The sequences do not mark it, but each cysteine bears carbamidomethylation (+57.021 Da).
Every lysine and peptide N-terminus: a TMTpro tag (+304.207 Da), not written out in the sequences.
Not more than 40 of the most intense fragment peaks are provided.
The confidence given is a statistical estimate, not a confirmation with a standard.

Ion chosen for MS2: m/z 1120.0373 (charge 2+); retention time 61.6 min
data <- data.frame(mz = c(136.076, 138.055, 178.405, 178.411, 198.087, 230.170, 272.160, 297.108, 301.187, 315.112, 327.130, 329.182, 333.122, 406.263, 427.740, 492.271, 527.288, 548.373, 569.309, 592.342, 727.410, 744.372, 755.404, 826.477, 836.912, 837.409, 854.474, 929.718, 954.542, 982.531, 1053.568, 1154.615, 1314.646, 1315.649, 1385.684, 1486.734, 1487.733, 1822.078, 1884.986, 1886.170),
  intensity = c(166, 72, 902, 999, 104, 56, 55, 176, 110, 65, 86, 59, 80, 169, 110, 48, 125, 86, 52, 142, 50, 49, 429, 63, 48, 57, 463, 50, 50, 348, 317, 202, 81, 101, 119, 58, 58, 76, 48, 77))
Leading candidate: TWYVQATCATQGTGLYD
Estimated probability: 0.99
Precursor error: +0.6 ppm | From protein: ADP-ribosylation factor 5 (ARF5, P84085) | Residues whose order the peaks leave open: Q11-L15, Y16-D17
Matched peaks: 297.11 [y2], 406.26 [b1], 592.34 [b2], 755.40 [b3], 854.47 [b4], 982.53 [b5], 1053.57 [b6], 1154.62 [b7], 1314.65 [b8], 1385.68 [b9], 1486.73 [b10], 727.41 [a3], 826.48 [a4], 954.54 [a5], 272.16 [internal TGL], 315.11 [internal ATC-H2O], 329.18 [internal GTGL], 333.12 [internal ATC], 136.08 [Y immonium], 1315.65 [b8 13C], 1487.73 [b10 13C]

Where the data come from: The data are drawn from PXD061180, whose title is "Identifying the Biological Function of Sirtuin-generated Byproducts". The specimen is from Homo sapiens. Sample details: strain: HCT116; material: cell lysate; extract: soluble fraction after 48-58 °C heat gradient; multiplexed treatments: water control, O-acetyl-ADP-ribose, ADP-ribose, nicotinamide, NAD, AMP (1 mM each). Peptides were produced with trypsin as the protease. How were the spectra acquired? On Orbitrap Fusion Lumos, using HCD.